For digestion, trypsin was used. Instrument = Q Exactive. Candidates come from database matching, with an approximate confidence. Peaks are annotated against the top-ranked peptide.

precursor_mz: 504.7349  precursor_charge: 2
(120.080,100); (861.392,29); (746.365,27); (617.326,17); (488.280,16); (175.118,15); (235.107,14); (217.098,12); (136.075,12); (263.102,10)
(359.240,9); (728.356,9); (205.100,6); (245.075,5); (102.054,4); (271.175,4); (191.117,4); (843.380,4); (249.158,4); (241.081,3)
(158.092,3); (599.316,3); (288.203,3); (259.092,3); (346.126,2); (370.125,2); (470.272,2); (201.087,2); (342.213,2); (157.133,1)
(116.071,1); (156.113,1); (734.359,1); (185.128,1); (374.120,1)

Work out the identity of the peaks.
175.118 y1 +R; 288.203 y2 +L; 359.240 y3 +A; 488.280 y4 +E; 617.326 y5 +E; 746.365 y6 +E; 861.392 y7 +D; 263.102 b2 +FD; 158.092 y1-17; 271.175 y2-17; 342.213 y3-17; 470.272 y4-18; 599.316 y5-18; 728.356 y6-18; 843.380 y7-18; 235.107 a2; 157.133 int(AL-28); 185.128 int(AL); 201.087 int(EA); 241.081 int(EE-18); 245.075 int(DE); 259.092 int(EE); 374.120 int(DEE); 102.054 imm E; 120.080 imm F

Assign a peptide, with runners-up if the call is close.
FDEEEALR
Posterior probability: 99%
Other candidates: none found

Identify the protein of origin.
ABC3 transporter permease protein domain-containing protein (HMPREF9195_02081, A0AA87NNP9, Treponema medium), residues 127 to 134.

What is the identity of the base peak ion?
Peak m/z 120.080 -> imm F: the immonium ion of phenylalanine.